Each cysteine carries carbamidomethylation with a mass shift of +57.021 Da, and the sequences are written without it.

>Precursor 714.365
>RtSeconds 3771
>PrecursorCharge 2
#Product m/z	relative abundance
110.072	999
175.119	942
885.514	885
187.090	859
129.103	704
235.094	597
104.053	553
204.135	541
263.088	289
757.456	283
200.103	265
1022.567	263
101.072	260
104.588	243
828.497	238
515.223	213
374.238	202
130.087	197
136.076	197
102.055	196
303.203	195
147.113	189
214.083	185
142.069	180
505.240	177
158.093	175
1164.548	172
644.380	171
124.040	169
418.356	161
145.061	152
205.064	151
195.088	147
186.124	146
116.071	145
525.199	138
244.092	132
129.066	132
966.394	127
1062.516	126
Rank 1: GSSSSHGALLEQVR
Confidence in the match: almost certain, 99%
Chemical formula: C58H98N20O22
Calculated monoisotopic mass: 1426.7165 Da
Share of listed intensity explained: 40%
Protein's organism: Bordetella bronchiseptica
Order not shown by the fragments: G1-S2, L10-V13
Annotation: immonium Q (101.072) | immonium E (102.055) | immonium H (110.072) | b2 (145.061) | y1-NH3 (158.093) | y1 (175.119) | b3-H2O (214.083) | b6-H2O (525.199) | y5 (644.380) | y6 (757.456) | y7 (828.497) | y8 (885.514) | y9 (1022.567)

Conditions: Species sampled: Bordetella bronchiseptica. Sample details: material: cells; medium: Stainer-Scholte medium. The enzyme used for digestion was trypsin. Spectrometer: Q Exactive.